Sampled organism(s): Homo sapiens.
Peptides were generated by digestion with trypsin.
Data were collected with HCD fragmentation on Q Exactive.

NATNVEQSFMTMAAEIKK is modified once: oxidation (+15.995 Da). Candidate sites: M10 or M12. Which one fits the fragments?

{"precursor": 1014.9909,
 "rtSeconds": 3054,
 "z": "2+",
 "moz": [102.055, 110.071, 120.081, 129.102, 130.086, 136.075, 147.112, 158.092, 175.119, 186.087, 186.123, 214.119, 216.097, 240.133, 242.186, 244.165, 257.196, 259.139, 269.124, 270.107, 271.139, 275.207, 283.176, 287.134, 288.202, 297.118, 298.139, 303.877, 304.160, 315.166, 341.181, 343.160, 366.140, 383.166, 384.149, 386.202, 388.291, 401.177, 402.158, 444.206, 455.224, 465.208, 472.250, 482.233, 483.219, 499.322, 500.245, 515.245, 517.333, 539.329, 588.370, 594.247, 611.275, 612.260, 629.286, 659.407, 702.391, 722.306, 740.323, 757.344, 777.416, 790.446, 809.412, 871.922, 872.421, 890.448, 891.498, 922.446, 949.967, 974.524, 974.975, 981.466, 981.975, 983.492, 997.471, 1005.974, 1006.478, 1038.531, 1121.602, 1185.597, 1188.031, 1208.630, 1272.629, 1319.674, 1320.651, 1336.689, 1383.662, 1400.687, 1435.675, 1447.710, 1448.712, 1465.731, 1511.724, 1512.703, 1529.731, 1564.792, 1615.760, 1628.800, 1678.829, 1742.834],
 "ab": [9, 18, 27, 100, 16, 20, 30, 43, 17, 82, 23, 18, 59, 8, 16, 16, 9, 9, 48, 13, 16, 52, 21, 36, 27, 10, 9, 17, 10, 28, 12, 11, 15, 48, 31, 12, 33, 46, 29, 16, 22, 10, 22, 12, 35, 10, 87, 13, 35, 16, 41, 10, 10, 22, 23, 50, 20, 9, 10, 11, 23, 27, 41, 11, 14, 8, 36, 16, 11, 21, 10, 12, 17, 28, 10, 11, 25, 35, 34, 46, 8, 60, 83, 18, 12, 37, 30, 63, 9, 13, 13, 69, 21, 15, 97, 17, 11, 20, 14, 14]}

The ions y7 at 790.446 and y8 at 891.498 fit M10 and not M12. The site of modification is M10; the peptide is NATNVEQSFM(ox)TMAAEIKK.

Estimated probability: 99%
Peak annotations: 147.112 is y1 +K, 275.207 is y2 +K, 388.291 is y3 +I, 517.333 is y4 +E, 588.370 is y5 +A, 659.407 is y6 +A, 790.446 is y7 +M, 891.498 is y8 +T, 1038.531 is y9 +M(ox), 1185.597 is y10 +F, 1272.629 is y11 +S, 1400.687 is y12 +Q, 1529.731 is y13 +E, 1628.800 is y14 +V, 1742.834 is y15 +N, 871.922 is y15++, 922.446 is y16++ +T, 186.087 is b2 +NA, 287.134 is b3 +T, 401.177 is b4 +N, 500.245 is b5 +V, 629.286 is b6 +E, 757.344 is b7 +Q, 129.102 is y1-H2O, 130.086 is y1-NH3, 257.196 is y2-H2O, 499.322 is y4-H2O, 1121.602 is y10-CH4SO, 1208.630 is y11-CH4SO, 1336.689 is y12-CH4SO, 1383.662 is y12-NH3, 1465.731 is y13-CH4SO, 1511.724 is y13-H2O, 1512.703 is y13-NH3, 1564.792 is y14-CH4SO, 890.448 is y16-CH4SO++, 269.124 is b3-H2O, 270.107 is b3-NH3, 383.166 is b4-H2O, 384.149 is b4-NH3, 482.233 is b5-H2O, 483.219 is b5-NH3, 611.275 is b6-H2O, 612.260 is b6-NH3, 740.323 is b7-NH3, 158.092 is a2, 259.139 is a3, 472.250 is a5, 1005.974 is precursor-H2O++, 1006.478 is precursor-NH3++, 186.123 is int(NV-CO), 214.119 is int(NV), 216.097 is int(TN), 242.186 is int(IK), 315.166 is int(TNV), 343.160 is int(NVE), 386.202 is int(ATNV), 444.206 is int(TNVE), 102.055 is imm. E, 120.081 is imm. F, 872.421 is y15++ M+1